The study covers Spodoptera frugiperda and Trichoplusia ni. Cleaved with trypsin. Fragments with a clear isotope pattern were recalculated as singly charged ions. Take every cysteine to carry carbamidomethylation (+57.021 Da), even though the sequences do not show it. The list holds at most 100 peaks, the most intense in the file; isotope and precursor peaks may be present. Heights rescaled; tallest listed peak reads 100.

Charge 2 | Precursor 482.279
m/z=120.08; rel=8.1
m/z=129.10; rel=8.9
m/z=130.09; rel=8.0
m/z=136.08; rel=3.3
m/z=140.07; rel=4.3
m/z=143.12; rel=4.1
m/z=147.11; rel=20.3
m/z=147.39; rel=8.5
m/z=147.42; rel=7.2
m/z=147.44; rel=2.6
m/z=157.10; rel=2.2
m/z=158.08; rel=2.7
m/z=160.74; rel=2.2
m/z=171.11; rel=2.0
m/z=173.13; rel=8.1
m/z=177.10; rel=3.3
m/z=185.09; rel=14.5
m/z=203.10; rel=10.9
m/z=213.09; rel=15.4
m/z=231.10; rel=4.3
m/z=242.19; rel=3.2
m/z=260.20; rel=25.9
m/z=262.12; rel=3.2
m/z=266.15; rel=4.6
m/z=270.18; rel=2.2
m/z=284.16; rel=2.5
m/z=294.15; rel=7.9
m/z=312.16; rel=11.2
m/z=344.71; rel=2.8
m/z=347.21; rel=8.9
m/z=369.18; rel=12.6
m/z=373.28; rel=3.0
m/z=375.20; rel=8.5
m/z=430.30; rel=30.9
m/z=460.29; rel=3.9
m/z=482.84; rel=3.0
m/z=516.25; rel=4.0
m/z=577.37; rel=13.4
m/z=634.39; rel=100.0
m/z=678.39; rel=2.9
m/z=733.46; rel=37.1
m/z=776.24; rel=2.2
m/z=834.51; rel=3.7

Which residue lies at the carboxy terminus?
The residue is lysine (K).

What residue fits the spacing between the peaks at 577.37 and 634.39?
Gap: 57.02 | Match: glycine (G) | Residue mass: 57.02

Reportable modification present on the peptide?
No reportable modification.

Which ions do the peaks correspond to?
- y6, 634.39
- y7, 733.46
- y4, 430.30
- y2, 260.20
- y1, 147.11
- b2-H2O, 213.09
- y5, 577.37
- b4-H2O, 369.18
- b3-H2O, 312.16
- a2, 203.10
- y1-H2O, 129.10
- int GFGI, 375.20
- immonium F, 120.08
- y1-NH3, 130.09
- b2, 231.10
- int GI-CO, 143.12
- b5-H2O, 516.25
- y8, 834.51
- y2-H2O, 242.19
- int GFG, 262.12
- y3, 373.28
- int VG, 157.10
- int GI, 171.11

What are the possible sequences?
ETVGFGILK (almost certain, 99%)

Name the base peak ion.
The identity of the m/z 634.39 peak is y6: the last 6 residues (GFGILK), charge 1+.

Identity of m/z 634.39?
The ion y6 accounts for m/z 634.39: the last 6 residues (GFGILK), charge 1+.

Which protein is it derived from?
Ragulator complex protein LAMTOR2 homolog (LOC113492166, A0A7E5VAJ8, Trichoplusia ni), residues 97 to 105.